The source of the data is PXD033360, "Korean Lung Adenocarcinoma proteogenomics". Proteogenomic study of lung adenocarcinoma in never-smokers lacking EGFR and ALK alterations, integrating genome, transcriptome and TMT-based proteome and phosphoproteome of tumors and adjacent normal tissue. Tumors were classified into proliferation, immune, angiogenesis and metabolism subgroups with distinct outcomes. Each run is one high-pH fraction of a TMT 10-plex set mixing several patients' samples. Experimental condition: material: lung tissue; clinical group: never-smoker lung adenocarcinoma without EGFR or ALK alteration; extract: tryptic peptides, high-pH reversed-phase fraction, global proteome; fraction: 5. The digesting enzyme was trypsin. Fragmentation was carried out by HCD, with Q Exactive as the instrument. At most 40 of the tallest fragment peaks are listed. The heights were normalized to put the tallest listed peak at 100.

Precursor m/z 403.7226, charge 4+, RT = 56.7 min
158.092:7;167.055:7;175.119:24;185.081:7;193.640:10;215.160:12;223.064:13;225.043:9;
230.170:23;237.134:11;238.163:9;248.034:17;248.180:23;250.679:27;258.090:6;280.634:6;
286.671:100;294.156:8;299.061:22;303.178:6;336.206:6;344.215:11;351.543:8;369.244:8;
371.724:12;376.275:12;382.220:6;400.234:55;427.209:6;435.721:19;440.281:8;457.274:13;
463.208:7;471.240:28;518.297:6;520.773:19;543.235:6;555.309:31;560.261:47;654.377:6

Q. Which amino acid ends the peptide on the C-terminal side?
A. Arginine [R].

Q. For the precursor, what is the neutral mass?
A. 1610.861 Da, where the mass equals 4 times (m/z − 1.00728).

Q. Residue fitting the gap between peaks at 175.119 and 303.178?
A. The residue mass of glutamine (Q) is 128.059, which matches the gap of 128.059.

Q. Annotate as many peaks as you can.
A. y1-NH3 = 158.092 | y1 = 175.119 | b1^2 = 193.640 | whole tag = 230.170 | internal PC(+57.02) = 258.090 | y4^2 = 280.634 | b3^2 = 286.671 | y2 = 303.178 | b4^2 = 336.206 | b8^3 = 351.543 | b5^2 = 371.724 | internal AGPR = 382.220 | b6^2 = 400.234 | y7-NH3^2 = 427.209 | y7^2 = 435.721 | b2-NH3 = 440.281 | y3 = 463.208 | y8^2 = 471.240 | b8-NH3^2 = 518.297 | y9^2 = 520.773 | y4-NH3 = 543.235 | b3-NH3 = 555.309 | y4 = 560.261 | b4-NH3 = 654.377

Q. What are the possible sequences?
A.
- (+229.16)-RADVAGPRPC(+57.02)QR (confident, 99%)

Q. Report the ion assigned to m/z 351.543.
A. mz=351.543; ion=b8^3; description=the first 8 residues (RADVAGPR), charge 3+

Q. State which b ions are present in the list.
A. b1, b3, b4, b5, b6 and b8.

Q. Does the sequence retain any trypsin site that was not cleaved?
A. The missed-cleavage count is 1, with no cut after R1.